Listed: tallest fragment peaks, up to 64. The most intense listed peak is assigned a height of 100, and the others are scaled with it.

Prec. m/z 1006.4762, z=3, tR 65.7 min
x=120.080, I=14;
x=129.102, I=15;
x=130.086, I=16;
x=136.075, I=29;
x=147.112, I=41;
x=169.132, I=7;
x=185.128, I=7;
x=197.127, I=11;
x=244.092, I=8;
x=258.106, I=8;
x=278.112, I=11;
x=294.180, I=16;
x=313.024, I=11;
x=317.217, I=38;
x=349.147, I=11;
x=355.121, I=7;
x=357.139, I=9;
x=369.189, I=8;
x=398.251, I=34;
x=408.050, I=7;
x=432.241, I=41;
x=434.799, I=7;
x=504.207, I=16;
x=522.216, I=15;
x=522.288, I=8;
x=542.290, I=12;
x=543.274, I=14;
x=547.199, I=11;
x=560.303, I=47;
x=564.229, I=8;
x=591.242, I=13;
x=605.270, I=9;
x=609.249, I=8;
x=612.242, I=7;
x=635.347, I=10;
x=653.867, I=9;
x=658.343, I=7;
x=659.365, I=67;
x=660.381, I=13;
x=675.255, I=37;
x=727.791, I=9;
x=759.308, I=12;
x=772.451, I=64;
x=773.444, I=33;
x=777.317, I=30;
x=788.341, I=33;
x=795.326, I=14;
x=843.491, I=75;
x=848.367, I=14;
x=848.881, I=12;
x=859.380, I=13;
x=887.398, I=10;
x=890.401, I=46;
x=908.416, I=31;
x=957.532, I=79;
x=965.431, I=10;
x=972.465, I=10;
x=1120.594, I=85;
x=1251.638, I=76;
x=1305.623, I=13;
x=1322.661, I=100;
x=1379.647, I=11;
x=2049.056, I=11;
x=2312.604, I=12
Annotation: 147.112 is y1 +K, 317.217 is y3 +GI, 432.241 is y4 +D, 560.303 is y5 +Q, 659.365 is y6 +V, 772.451 is y7 +L, 843.491 is y8 +A, 957.532 is y9 +N, 1120.594 is y10 +Y, 1251.638 is y11 +M, 1322.661 is y12 +A, 522.216 is b5, 609.249 is b6 +S, 795.326 is b7 +W, 908.416 is b8 +L, 965.431 is b9 +G, 129.102 is y1-H2O, 130.086 is y1-NH3, 542.290 is y5-H2O, 543.274 is y5-NH3, 357.139 is b4-H2O, 504.207 is b5-H2O, 591.242 is b6-H2O, 777.317 is b7-H2O, 890.401 is b8-H2O, 185.128 is internal-IA, 244.092 is internal-QD, 258.106 is internal-EQ, 278.112 is internal-YN, 349.147 is internal-YNA, 120.080 is immonium F, 136.075 is immonium Y
Best hit: ETSGFSWLGGSSEEQIAMYNALVQDGIK
Estimated probability: 0.99
Modifications: none
Molecular formula: C132H201N33O46S
Intensity explained: 71%
Taxon: Homo sapiens
Measured neutral mass: 3016.407 Da

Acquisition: Sample from Homo sapiens. Proteins were proteolysed with trypsin. Frag. method: HCD.